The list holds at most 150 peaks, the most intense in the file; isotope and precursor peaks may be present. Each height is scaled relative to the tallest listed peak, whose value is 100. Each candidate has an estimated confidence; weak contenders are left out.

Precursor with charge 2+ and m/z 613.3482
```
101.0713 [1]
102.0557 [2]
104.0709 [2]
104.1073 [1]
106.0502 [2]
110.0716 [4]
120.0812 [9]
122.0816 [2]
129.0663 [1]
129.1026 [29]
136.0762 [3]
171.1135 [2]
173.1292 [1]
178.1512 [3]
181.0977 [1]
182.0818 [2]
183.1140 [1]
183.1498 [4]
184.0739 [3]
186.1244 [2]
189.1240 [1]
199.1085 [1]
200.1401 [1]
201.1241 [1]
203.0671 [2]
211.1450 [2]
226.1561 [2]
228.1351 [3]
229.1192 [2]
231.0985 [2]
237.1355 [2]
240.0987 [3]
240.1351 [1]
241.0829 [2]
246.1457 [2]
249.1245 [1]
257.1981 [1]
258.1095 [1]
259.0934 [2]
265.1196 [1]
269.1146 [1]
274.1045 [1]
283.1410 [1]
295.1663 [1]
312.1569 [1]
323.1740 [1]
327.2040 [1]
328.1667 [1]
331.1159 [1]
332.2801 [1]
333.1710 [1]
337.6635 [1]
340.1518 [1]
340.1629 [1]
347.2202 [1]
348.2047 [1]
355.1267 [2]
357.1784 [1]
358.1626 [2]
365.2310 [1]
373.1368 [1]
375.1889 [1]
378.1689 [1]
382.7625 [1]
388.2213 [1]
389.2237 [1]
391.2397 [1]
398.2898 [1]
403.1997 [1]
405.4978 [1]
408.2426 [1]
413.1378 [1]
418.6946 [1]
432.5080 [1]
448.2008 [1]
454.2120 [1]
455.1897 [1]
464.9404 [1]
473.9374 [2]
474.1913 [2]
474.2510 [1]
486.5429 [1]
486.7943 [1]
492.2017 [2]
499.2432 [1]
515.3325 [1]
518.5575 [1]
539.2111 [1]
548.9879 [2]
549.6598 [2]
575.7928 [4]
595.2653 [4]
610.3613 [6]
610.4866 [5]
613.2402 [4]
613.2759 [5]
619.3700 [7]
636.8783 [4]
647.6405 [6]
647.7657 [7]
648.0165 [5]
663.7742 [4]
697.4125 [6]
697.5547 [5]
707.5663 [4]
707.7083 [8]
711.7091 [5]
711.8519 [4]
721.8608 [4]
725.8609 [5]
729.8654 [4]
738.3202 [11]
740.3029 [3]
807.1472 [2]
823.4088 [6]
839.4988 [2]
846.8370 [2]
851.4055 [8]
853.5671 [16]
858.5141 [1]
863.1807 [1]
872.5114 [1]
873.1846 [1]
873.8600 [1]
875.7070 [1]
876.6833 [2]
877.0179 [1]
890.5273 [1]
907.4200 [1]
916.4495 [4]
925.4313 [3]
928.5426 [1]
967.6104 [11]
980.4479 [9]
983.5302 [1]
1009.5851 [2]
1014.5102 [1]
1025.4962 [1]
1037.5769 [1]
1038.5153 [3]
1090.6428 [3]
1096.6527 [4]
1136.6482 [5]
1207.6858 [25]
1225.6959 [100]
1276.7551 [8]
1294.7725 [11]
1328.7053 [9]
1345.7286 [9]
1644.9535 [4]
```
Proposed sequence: EENPLKRGLVA
Posterior probability: 90%
Next best: none
PTMs: none
Mass error: -0.6 ppm
Share of listed intensity explained: 29%
Bond coverage: 6 of 10
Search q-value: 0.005
From protein: RNA-binding protein 5 (RBM5, P52756)
Species: Homo sapiens
Precursor neutral mass: 1224.682 Da
Order taken from the database: P4-K6, R7-L9
Labelled peaks: a1 (102.0557); y2-H2O (171.1135); y2 (189.1240); a2 (231.0985); b2-H2O (241.0829); b2 (259.0934); b3-H2O (355.1267); b3 (373.1368); y5 (515.3325); y8 (853.5671); y9 (967.6104); a9 (1009.5851); b9 (1037.5769); y10 (1096.6527); b10 (1136.6482); precursor (1225.6959)

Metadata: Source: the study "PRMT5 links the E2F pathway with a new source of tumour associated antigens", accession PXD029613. Sample source (organism): Homo sapiens. Experimental condition: strain: HCT116; material: colon cancer cells. No digest: the peptides were measured without adding a protease. Which instrument? Orbitrap Fusion Lumos.